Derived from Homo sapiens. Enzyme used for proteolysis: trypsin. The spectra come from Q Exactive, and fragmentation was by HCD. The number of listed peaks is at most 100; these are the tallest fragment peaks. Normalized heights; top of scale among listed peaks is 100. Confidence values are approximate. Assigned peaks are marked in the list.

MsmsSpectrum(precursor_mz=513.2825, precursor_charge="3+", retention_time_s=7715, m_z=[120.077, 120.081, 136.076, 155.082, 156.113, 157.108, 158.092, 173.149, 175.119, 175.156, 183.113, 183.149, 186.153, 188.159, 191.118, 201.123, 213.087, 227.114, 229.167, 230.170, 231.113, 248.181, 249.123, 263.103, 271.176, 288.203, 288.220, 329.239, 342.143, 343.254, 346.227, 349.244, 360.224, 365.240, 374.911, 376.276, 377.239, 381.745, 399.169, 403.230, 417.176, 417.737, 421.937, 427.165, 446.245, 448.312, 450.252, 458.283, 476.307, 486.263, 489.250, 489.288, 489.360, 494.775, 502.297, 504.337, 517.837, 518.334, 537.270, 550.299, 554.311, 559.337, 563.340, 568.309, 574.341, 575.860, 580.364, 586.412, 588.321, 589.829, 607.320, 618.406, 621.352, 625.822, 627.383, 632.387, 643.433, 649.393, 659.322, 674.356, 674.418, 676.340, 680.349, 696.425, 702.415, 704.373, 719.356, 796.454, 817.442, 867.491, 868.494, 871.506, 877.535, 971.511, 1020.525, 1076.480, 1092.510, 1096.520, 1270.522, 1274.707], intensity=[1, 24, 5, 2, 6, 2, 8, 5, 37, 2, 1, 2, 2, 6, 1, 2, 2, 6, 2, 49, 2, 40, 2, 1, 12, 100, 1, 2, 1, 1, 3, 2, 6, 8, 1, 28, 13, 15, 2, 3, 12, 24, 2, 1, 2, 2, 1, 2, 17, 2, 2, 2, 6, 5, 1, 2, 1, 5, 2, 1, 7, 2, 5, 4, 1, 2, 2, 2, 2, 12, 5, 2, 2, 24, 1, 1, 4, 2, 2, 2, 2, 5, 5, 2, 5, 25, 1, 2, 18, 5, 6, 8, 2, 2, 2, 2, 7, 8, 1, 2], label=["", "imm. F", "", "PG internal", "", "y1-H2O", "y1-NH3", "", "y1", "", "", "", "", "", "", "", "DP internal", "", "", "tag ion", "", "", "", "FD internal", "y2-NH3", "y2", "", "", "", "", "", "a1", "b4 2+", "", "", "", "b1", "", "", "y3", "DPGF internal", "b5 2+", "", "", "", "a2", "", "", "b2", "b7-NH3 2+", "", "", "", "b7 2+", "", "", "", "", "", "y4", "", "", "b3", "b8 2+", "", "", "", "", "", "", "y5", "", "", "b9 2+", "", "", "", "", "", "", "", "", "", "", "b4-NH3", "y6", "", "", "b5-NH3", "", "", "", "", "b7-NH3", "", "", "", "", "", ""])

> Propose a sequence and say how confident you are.
[TMT6plex]-FVSRDPGFDLR 99%

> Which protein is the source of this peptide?
Ester hydrolase C11orf54 (C11orf54, Q9H0W9), residues 253 to 263.

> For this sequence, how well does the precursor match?
The calculated value is m/z 513.2823, and the resulting error is +0.3 ppm.

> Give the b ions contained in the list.
b1, b2, b3, b4, b5, b7, b8 and b9.